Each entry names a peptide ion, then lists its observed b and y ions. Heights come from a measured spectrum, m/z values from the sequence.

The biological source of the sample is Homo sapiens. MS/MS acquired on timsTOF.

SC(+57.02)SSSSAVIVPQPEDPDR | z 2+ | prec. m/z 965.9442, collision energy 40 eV
387.20 = 55 <y3>;
422.13 = 42 <b4>;
509.17 = 51 <b5>;
667.24 = 38 <b7>;
728.32 = 49 <y6>;
766.30 = 59 <b8>;
879.39 = 51 <b9>;
953.43 = 100 <y8>;
978.46 = 44 <b10>;
1052.50 = 57 <y9>;
1075.51 = 65 <b11>;
1165.58 = 25 <y10>;
1203.57 = 20 <b12>;
1264.65 = 27 <y11>;
1422.72 = 15 <y13>;
1429.66 = 30 <b14>;
1509.75 = 33 <y14>

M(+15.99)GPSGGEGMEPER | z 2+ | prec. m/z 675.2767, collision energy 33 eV
205.06 = 28 <b2>;
302.12 = 38 <b3>;
401.21 = 100 <y3>;
446.17 = 38 <b5>;
503.19 = 24 <b6>;
530.26 = 44 <y4>;
632.23 = 34 <b7>;
718.32 = 47 <y6>;
820.30 = 37 <b9>;
847.36 = 62 <y7>;
904.38 = 24 <y8>;
949.34 = 53 <b10>;
961.40 = 32 <y9>;
1046.39 = 33 <b11>;
1048.44 = 45 <y10>;
1145.49 = 27 <y11>;
1202.51 = 31 <y12>

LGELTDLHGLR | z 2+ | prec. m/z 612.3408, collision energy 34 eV
288.20 = 20 <y2>;
300.16 = 100 <b3>;
345.22 = 16 <y3>;
482.28 = 34 <y4>;
595.37 = 47 <y5>;
629.31 = 52 <b6>;
710.39 = 69 <y6>;
811.44 = 62 <y7>;
879.46 = 11 <b8>;
924.53 = 23 <y8>;
936.48 = 33 <b9>;
1049.56 = 19 <b10>;
1053.57 = 25 <y9>;
1110.59 = 12 <y10>